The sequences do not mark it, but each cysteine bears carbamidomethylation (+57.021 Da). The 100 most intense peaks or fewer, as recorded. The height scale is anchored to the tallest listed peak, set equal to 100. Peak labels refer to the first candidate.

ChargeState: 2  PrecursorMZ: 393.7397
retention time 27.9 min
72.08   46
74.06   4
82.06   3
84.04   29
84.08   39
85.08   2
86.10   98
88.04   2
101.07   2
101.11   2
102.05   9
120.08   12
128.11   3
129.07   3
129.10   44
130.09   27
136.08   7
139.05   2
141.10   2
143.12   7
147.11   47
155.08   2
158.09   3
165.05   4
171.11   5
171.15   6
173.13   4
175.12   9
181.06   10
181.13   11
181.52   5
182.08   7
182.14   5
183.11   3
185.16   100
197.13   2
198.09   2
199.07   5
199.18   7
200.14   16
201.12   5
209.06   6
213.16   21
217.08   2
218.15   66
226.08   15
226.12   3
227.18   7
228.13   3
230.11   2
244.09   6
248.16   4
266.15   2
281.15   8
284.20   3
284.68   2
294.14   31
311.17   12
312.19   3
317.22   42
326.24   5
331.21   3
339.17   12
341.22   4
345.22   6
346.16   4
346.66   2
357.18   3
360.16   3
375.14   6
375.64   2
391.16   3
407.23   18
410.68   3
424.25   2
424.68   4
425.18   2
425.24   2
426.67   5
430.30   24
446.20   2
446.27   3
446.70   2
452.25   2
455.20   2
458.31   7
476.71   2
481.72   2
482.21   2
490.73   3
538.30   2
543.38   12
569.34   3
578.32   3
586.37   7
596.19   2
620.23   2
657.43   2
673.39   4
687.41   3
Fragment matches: 147.11 (y1+), 218.15 (y2+), 317.22 (y3+), 430.30 (y4+), 657.43 (y6+), 244.09 (b2+), 357.18 (b3+), 569.34 (b5+), 129.10 (y1-H2O+), 130.09 (y1-NH3+), 200.14 (y2-H2O+), 201.12 (y2-NH3+), 226.08 (b2-H2O+), 339.17 (b3-H2O+), 452.25 (b4-H2O+), 102.05 (a1+), 143.12 (int VA-CO), 171.11 (int VA), 185.16 (int LV-CO), 199.18 (int LL-CO), 213.16 (int LV), 227.18 (int LL), 228.13 (int NL), 284.20 (int LVA), 326.24 (int LLV), 341.22 (int NLL), 72.08 (imm. V), 84.04 (imm. E-H2O), 84.08 (imm. K-NH3), 86.10 (imm. L/I), 101.11 (imm. K), 85.08 (imm. K-NH3 isotope)
Peptide: ENLLVAK
Est. probability: 99%
Elemental formula: C35H63N9O11
Mass error: +0.2 ppm
Share of listed intensity explained: 69%
Bonds covered: 6 of 6
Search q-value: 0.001
Protein: AIG1-type G domain-containing protein (KIW84_041240, A0A9D4X7P5)
Location: 122-128
Measured neutral mass: 785.465 Da
Order not shown by the fragments: none

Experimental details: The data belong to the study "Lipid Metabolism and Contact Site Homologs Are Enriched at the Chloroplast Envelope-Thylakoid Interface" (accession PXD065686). Taxonomy: Lathyrus oleraceus. The sample: material: chloroplast membrane fraction; extract: sucrose gradient membrane fraction, in-gel tryptic digest. Enzymatic digestion was performed using trypsin. Mass spectrometer: Orbitrap Eclipse.